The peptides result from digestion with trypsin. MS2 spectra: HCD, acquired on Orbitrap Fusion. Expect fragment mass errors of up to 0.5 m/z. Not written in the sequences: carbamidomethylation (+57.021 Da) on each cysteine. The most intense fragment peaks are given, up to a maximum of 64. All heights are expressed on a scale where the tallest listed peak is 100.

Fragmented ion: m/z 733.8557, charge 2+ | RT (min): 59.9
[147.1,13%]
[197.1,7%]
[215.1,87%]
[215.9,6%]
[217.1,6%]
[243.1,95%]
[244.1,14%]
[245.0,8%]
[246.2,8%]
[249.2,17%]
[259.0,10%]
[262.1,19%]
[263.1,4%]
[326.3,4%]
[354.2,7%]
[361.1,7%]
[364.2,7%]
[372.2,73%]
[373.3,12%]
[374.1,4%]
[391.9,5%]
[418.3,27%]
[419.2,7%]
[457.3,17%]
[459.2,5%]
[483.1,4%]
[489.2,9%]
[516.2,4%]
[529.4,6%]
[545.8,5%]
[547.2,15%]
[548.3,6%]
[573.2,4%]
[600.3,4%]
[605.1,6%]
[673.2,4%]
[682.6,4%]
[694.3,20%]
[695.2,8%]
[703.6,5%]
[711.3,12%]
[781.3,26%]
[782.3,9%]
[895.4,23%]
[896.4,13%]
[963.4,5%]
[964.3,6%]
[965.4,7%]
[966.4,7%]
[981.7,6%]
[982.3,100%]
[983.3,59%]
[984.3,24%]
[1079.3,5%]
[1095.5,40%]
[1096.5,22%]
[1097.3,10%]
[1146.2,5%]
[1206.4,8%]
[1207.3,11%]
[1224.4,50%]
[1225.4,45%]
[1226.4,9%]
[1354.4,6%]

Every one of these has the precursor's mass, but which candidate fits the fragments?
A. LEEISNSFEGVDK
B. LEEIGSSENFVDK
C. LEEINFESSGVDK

LEEISNSFEGVDK, choice A. Match counts for b and y ions: 13 for A, 9 for B and 10 for C.

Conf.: 99%
Explained peaks:
147.1,y1
215.1,a2
243.1,b2
262.1,y2
354.2,b3-H2O
361.1,y3
372.2,b3
373.3,b3 M+1
418.3,y4
419.2,y4 M+1
457.3,a4
547.2,y5
694.3,y6
695.2,y6 M+1
781.3,y7
782.3,y7 M+1
895.4,y8
896.4,y8 M+1
964.3,y9-H2O
965.4,y9-NH3
982.3,y9
983.3,y9 M+1
1095.5,y10
1096.5,y10 M+1
1224.4,y11
1225.4,y11 M+1